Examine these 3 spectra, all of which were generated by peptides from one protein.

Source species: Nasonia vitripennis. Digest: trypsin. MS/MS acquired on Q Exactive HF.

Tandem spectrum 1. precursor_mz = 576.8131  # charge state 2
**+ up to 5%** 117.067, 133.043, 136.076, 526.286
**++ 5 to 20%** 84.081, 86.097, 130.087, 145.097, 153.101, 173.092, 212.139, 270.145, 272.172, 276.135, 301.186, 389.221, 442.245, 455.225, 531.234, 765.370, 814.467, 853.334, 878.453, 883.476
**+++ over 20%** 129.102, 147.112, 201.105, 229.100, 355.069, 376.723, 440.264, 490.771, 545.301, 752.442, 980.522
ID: TAPMPSKPAPR
Match confidence: secure
Close rivals: -
Peak assignments: y2 = 272.172, y4 = 440.264, y7 = 752.442, y7++ = 376.723, y8 = 883.476, y8++ = 442.245, y9++ = 490.771, y10++ = 526.286, b2 = 173.092, b3 = 270.145, a2 = 145.097, int PM-CO = 201.105, int PM = 229.100, imm K-NH3 = 84.081

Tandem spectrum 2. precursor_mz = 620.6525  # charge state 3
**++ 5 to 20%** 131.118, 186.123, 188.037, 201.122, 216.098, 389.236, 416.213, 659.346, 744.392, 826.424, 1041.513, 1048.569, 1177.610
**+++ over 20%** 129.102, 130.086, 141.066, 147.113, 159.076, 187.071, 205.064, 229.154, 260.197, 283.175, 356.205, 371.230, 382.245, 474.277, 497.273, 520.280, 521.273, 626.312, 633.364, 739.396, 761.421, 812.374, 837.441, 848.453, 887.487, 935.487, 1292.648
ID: GEPGKVDELSSQIMELK
Match confidence: secure
Close rivals: -
Peak assignments: y1 = 147.113, y2 = 260.197, y3 = 389.236, y4 = 520.280, y5 = 633.364, y6 = 761.421, y7 = 848.453, y8 = 935.487, y9 = 1048.569, y10 = 1177.610, y11 = 1292.648, y15++ = 837.441, b2 = 187.071, b8 = 812.374, y1-H2O = 129.102, y1-NH3 = 130.086, y3-H2O = 371.230, y6-NH3 = 744.392, y7-NH3++ = 416.213, a2 = 159.076, int GK = 186.123, int LS = 201.122, int SQ = 216.098, int PGK = 283.175, int PGKV = 382.245, int PGKVD = 497.273, int PGKVDE = 626.312

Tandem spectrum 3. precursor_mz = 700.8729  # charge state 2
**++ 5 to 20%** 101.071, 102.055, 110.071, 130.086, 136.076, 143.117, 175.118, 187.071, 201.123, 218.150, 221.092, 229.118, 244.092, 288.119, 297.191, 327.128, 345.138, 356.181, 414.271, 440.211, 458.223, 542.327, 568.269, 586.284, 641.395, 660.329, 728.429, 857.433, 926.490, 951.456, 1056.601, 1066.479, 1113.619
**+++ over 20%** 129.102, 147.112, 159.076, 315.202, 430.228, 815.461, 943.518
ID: TGEGLQSSVQVPAK
Match confidence: secure
Close rivals: -
Peak assignments: y1 = 147.112, y2 = 218.150, y3 = 315.202, y4 = 414.271, y5 = 542.327, y6 = 641.395, y7 = 728.429, y8 = 815.461, y9 = 943.518, y10 = 1056.601, y11 = 1113.619, b2 = 159.076, b3 = 288.119, b4 = 345.138, b5 = 458.223, b6 = 586.284, y1-H2O = 129.102, y1-NH3 = 130.086, y2-NH3 = 201.123, y3-H2O = 297.191, y9-NH3 = 926.490, b4-H2O = 327.128, b5-H2O = 440.211, b6-H2O = 568.269, a5 = 430.228, int GE = 187.071, int GEG = 244.092, imm Q = 101.071, imm E = 102.055

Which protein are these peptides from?
Microtubule-associated protein RP/EB family member 1 (100116194, A0A7M7HB47).

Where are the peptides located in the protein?
TAPMPSKPAPR (153-163), TGEGLQSSVQVPAK (164-177), GEPGKVDELSSQIMELK (202-218).

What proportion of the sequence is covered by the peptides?
The protein has 284 residues and they cover 42 of them (15%).